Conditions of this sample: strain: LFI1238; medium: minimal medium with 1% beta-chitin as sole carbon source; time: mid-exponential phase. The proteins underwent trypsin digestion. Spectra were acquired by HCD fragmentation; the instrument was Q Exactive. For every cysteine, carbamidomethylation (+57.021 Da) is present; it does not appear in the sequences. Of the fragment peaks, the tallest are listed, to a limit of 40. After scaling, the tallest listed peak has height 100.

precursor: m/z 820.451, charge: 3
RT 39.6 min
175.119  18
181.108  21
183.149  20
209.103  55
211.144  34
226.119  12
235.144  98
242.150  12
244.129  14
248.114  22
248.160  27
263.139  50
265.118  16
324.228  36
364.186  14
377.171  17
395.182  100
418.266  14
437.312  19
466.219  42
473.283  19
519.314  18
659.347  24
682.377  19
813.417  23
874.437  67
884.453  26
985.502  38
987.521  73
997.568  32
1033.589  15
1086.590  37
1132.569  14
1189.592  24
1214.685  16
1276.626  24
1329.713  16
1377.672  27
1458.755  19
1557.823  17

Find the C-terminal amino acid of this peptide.
Arginine, symbol R.

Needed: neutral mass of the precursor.
The m/z less the proton mass (1.00728), all multiplied by 3, is 2458.331 Da.

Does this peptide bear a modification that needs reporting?
No reportable modification.

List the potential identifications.
1. AWHAPIIIVEDKVISQGEALNR, 99%

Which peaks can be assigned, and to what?
- b3, 395.182
- y9, 987.521
- y8, 874.437
- internal-HA, 209.103
- b4, 466.219
- y10, 1086.590
- internal-PII, 324.228
- internal-PI, 211.144
- y18++, 997.568
- y6, 659.347
- internal-HA-CO, 181.108
- internal-PI-CO, 183.149
- y4, 473.283
- y13, 1458.755
- internal-PIII, 437.312
- y1, 175.119
- b3-H2O, 377.171
- y14, 1557.823
- y11, 1214.685
- y12, 1329.713
- internal-DK, 244.129
Probably mixed in: VYTSGFTAMYTAVTK, 2+, precursor 820.40. Ions: y2 248.160, b2 263.139, b3 364.186, y4 418.266, y5 519.314, y6 682.377, y7 813.417, y8 884.453, y9 985.502, y10 1132.569, y11 1189.592, y12 1276.626, y13 1377.672